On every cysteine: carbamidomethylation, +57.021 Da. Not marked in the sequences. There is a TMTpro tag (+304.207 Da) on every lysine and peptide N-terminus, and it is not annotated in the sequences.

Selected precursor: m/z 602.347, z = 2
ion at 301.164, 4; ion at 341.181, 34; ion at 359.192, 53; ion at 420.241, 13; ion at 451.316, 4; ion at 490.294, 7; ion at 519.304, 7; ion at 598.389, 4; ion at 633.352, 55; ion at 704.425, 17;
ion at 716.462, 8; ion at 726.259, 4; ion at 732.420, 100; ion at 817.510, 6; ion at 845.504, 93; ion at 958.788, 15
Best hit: DVNVIPATA - confident
Molecular formula: C47[13C]7H91N11[15N]2O17 | Theoretical neutral mass: 1202.6831 Da | Backbone bonds with an ion: 5 of 8 | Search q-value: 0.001 | From protein: IgG receptor FcRn large subunit p51 (FCGRT, P55899) | Residues: 357-365 | Organism: Homo sapiens | Order not fixed by the main ion series: P6-A9
Explained peaks:
* 341.181 = y4-H2O+
* 359.192 = y4+
* 420.241 = b1+
* 519.304 = b2+
* 633.352 = b3+
* 704.425 = a4+
* 732.420 = b4+
* 817.510 = a5+
* 845.504 = b5+

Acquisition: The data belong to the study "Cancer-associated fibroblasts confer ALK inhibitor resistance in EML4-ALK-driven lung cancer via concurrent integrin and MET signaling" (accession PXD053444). Taxonomy: Homo sapiens. The study asks how cancer-associated fibroblasts make EML4-ALK-driven non-small cell lung cancer cells resistant to ALK kinase inhibitors. Cell-type-specific labelling with amino acid precursors (CTAP) was combined with TMTpro 16-plex expression proteomics to compare cancer cells in monoculture and in coculture with fibroblasts, treated with vehicle (DMSO) or an ALK inhibitor, with 4 replicates each. All runs here are high-pH fractions of one multiplexed pool. Experimental condition: run type: fraction series; extract: whole proteome (no phospho-enrichment); tmt channels: vehicle (DMSO) or ALK inhibitor (AL1), monoculture or coculture with fibroblasts, 4 replicates each; fraction: 09. The protease used was trypsin. The mass spectrometer used for acquisition was Q Exactive.